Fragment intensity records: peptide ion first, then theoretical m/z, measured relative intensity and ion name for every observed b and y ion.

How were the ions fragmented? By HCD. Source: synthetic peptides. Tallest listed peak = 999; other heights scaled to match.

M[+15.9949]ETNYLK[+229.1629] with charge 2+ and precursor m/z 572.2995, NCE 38
  277.085/380 (b2)
  376.276/999 (y1)
  378.133/90 (b3)
  489.360/819 (y2)
  492.176/30 (b4)
  652.423/390 (y3)
  655.239/30 (b5)
  766.466/290 (y4)
  867.514/230 (y5)
  996.556/30 (y6)

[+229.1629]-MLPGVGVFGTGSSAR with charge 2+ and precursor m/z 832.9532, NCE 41
  175.119/190 (y1)
  246.156/40 (y2)
  361.211/999 (b1)
  420.220/20 (y4)
  474.295/350 (b2)
  477.242/50 (y5)
  571.348/10 (b3)
  578.289/30 (y6)
  596.309/20 (y13^2)
  628.369/90 (b4)
  635.311/60 (y7)
  727.437/50 (b5)
  782.379/70 (y8)
  784.459/130 (b6)
  881.448/20 (y9)
  883.527/60 (b7)
  938.469/80 (y10)
  1030.596/10 (b8)
  1037.537/20 (y11)
  1094.559/60 (y12)
  1191.612/330 (y13)
  1304.696/60 (y14)
  1490.787/20 (b14)

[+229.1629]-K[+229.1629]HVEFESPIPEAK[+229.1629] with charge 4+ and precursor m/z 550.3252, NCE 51
  242.167/30 (b2^3)
  294.218/170 (b1^2)
  318.204/30 (b4^3)
  337.208/50 (y4^2)
  362.747/999 (b2^2)
  376.276/320 (y1)
  412.281/500 (b3^2)
  447.313/669 (y2)
  476.803/999 (b4^2)
  550.337/270 (b5^2)
  576.355/460 (y3)
  587.428/200 (b1)
  614.858/200 (b6^2)
  658.374/50 (b7^2)
  673.408/320 (y4)
  724.487/90 (b2)
  823.555/20 (b3)
  952.598/30 (b4)

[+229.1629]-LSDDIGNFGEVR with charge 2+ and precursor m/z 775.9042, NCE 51
  175.119/809 (y1)
  274.187/490 (y2)
  343.254/260 (b1)
  403.230/10 (y3)
  430.286/110 (b2)
  460.251/40 (y4)
  545.313/340 (b3)
  607.320/40 (y5)
  660.340/999 (b4)
  721.363/10 (y6)
  773.424/70 (b5)
  778.384/30 (y7)
  830.446/130 (b6)
  891.468/80 (y8)
  944.489/70 (b7)
  1006.495/20 (y9)

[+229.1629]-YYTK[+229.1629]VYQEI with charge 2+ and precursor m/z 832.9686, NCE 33
  132.102/30 (y1)
  389.203/30 (y3)
  393.234/280 (b1)
  507.805/300 (b4^2)
  552.266/20 (y4)
  556.297/160 (b2)
  557.339/490 (b5^2)
  638.871/589 (b6^2)
  657.345/70 (b3)
  702.900/809 (b7^2)
  767.421/999 (b8^2)
  1008.593/80 (y6)
  1014.602/60 (b4)
  1109.640/100 (y7)
  1113.671/60 (b5)
  1272.704/180 (y8)
  1276.734/70 (b6)

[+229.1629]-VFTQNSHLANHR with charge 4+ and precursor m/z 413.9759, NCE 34
  156.593/20 (y2^2)
  175.119/220 (y1)
  249.133/10 (y4^2)
  305.675/20 (y5^2)
  312.178/80 (y2)
  329.239/999 (b1)
  374.204/170 (y6^2)
  417.720/80 (y7^2)
  426.221/150 (y3)
  474.742/90 (y8^2)
  476.307/529 (b2)
  497.258/450 (y4)
  538.771/20 (y9^2)
  577.355/110 (b3)
  589.295/20 (y10^2)
  610.342/350 (y5)
  705.413/10 (b4)
  747.401/60 (y6)
  834.433/30 (y7)
  948.476/10 (y8)

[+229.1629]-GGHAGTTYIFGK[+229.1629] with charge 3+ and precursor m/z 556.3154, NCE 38
  241.140/410 (b3^2)
  276.658/200 (b4^2)
  305.169/340 (b5^2)
  344.213/90 (b2)
  355.693/170 (b6^2)
  376.276/160 (y1)
  406.217/140 (b7^2)
  433.297/689 (y2)
  481.272/340 (b3)
  487.748/30 (b8^2)
  552.309/140 (b4)
  580.366/999 (y3)
  609.331/130 (b5)
  693.450/250 (y4)
  710.378/60 (b6)
  811.426/50 (b7)
  856.513/70 (y5)
  974.489/20 (b8)

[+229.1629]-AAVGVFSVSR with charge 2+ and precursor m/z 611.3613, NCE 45
  175.119/859 (y1)
  262.151/150 (y2)
  301.207/549 (b1)
  361.219/70 (y3)
  372.244/599 (b2)
  448.251/100 (y4)
  471.313/360 (b3)
  528.334/889 (b4)
  595.320/120 (y5)
  627.403/999 (b5)
  694.388/70 (y6)
  751.410/320 (y7)
  774.471/380 (b6)
  850.478/290 (y8)
  861.503/370 (b7)
  921.515/350 (y9)
  960.572/40 (b8)

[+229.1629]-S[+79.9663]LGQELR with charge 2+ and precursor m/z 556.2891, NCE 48
  175.119/999 (y1)
  288.203/400 (y2)
  397.169/80 (b1)
  417.246/50 (y3)
  510.253/20 (b2)
  545.304/20 (y4)
  567.274/60 (b3)
  602.326/90 (y5)
  695.333/30 (b4)
  715.410/50 (y6)

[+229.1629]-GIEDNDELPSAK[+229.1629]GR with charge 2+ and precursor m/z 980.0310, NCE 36
  175.119/190 (y1)
  232.140/120 (y2)
  287.192/350 (b1)
  400.276/370 (b2)
  479.306/60 (y7^2)
  529.318/330 (b3)
  543.827/140 (y8^2)
  589.398/80 (y3)
  644.345/959 (b4)
  658.362/300 (y10^2)
  660.435/80 (y4)
  715.875/100 (y11^2)
  747.467/70 (y5)
  758.388/120 (b5)
  780.397/30 (y12^2)
  836.939/40 (y13^2)
  844.520/769 (y6)
  864.464/110 (b12^2)
  873.415/999 (b6)
  892.975/130 (b13^2)
  957.604/450 (y7)
  1002.458/619 (b7)
  1086.647/949 (y8)
  1115.542/440 (b8)
  1201.674/130 (y9)
  1315.717/719 (y10)
  1370.664/60 (b11)
  1430.744/250 (y11)
  1559.786/180 (y12)
  1672.870/40 (y13)
  1784.943/130 (b13)

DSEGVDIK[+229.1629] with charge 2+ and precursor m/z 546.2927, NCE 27
  203.066/110 (b2)
  332.109/60 (b3)
  376.276/559 (y1)
  389.130/250 (b4)
  445.263/40 (y6^2)
  488.199/120 (b5)
  489.360/330 (y2)
  603.226/50 (b6)
  604.387/999 (y3)
  703.455/110 (y4)
  716.310/20 (b7)
  760.477/280 (y5)
  889.519/10 (y6)

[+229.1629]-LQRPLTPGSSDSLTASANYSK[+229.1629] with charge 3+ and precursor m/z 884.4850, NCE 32
  314.211/30 (b3^2)
  343.254/91 (b1)
  376.276/348 (y1)
  463.308/575 (y2)
  469.803/61 (b6^2)
  471.313/30 (b2)
  546.840/30 (b8^2)
  590.356/45 (b9^2)
  626.371/394 (y3)
  633.872/45 (b10^2)
  691.385/999 (b11^2)
  734.901/590 (b12^2)
  740.414/515 (y4)
  791.444/469 (b13^2)
  811.451/409 (y5)
  837.551/30 (b5)
  841.967/500 (b14^2)
  857.428/61 (y15^2)
  877.486/379 (b15^2)
  898.483/666 (y6)
  921.002/333 (b16^2)
  938.598/136 (b6)
  956.521/136 (b17^2)
  969.520/394 (y7)
  1013.542/182 (b18^2)
  1070.568/348 (y8)
  1095.074/76 (b19^2)
  1138.590/30 (b20^2)
  1155.100/45 (y20^2)
  1183.652/61 (y9)
  1270.684/182 (y10)
  1381.764/76 (b11)
  1385.711/30 (y11)
  1468.796/45 (b12)
  1581.880/45 (b13)

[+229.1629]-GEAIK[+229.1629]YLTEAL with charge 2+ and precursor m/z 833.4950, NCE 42
  132.102/70 (y1)
  203.139/60 (y2)
  287.192/190 (b1)
  416.234/669 (b2)
  479.310/799 (b5^2)
  487.271/999 (b3)
  560.842/929 (b6^2)
  600.355/709 (b4)
  617.384/889 (b7^2)
  667.908/460 (b8^2)
  732.429/549 (b9^2)
  767.948/70 (b10^2)
  957.613/100 (b5)
  1066.635/80 (y7)
  1120.677/70 (b6)
  1179.719/60 (y8)